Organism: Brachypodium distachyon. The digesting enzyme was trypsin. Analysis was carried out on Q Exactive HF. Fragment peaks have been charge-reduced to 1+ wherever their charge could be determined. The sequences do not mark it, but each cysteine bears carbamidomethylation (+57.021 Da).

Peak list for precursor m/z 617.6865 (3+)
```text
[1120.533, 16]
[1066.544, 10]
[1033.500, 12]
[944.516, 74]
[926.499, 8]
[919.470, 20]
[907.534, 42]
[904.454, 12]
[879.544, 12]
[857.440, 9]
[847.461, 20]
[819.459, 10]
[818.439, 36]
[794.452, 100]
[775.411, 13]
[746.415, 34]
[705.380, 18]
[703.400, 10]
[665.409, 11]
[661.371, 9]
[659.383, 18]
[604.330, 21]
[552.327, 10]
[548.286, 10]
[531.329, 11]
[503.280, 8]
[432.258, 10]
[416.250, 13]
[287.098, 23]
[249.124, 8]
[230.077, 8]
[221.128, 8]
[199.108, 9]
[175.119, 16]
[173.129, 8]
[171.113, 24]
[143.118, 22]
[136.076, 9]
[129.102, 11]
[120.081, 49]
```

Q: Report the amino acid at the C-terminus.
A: Arginine, symbol R.

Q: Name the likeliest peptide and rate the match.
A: VARPGAIEIPTSGAVTVGR
Estimated probability: 99%

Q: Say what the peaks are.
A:
- a2, 143.118
- b2, 171.113
- y1, 175.119
- internal PT, 199.108
- y4, 432.258
- y5, 531.329
- b6, 552.327
- y7, 659.383
- b7, 665.409
- y8, 746.415
- b8, 794.452
- y9, 847.461
- a9, 879.544
- b9, 907.534
- y10-H2O, 926.499
- y10, 944.516

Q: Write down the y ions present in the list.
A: y1, y4, y5, y7, y8, y9 and y10.

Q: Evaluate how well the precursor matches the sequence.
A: The expected m/z is 617.6864, making the error +0.1 ppm.